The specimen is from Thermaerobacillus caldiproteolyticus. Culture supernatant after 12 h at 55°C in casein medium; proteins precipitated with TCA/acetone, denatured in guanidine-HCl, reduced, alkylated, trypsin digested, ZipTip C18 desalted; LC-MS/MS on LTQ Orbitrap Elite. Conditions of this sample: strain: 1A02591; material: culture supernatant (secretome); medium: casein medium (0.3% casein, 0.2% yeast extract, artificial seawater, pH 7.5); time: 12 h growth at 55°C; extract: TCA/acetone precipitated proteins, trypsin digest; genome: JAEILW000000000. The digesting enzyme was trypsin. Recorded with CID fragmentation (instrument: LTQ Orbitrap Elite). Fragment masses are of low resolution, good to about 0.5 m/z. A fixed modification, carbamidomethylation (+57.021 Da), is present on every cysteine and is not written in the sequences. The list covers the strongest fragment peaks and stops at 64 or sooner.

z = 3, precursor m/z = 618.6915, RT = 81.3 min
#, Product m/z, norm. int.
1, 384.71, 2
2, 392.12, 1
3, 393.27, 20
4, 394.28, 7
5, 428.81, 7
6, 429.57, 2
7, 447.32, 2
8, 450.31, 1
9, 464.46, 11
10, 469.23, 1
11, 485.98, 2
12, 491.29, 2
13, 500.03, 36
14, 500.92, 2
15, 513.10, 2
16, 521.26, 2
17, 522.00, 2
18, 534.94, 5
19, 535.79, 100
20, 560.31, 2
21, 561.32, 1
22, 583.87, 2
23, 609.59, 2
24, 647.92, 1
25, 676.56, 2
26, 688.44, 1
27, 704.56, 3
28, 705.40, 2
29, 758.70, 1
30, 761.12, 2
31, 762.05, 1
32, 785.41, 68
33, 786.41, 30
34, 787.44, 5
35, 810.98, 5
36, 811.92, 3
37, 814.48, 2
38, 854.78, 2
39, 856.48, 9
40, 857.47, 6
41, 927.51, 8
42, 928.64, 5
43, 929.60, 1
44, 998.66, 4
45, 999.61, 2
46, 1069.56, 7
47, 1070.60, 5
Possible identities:
1. YGLRPGIGLAAPQINVSK	99%
Modifications: none
Theoretical neutral mass: 1853.0523 Da
Mass error: +0.2 ppm
Intensity explained: 82%
Source protein: Peptide deformylase (def, A0A7V9Z562)
Residues: 53-70
Organism: Thermaerobacillus caldiproteolyticus
Neutral mass: 1853.053 Da
Residues whose order the peaks leave open: Y1-L3, R4-G8, L9-A10, Q13-I14, N15-V16, S17-K18
Assignments:
  393.27 y(7)++
  428.81 y(8)++
  464.46 y(9)++ or b(9)++
  500.03 b(10)++
  521.26 y(10)++
  535.79 b(11)++
  583.87 b(12)++
  704.56 b(14)++
  761.12 y(15)++
  785.41 y(7)
  786.41 y(7) 13C
  810.98 b(16)++
  856.48 y(8)
  857.47 y(8) 13C
  998.66 b(10)
  999.61 b(10) 13C
  1069.56 b(11)
  1070.60 b(11) 13C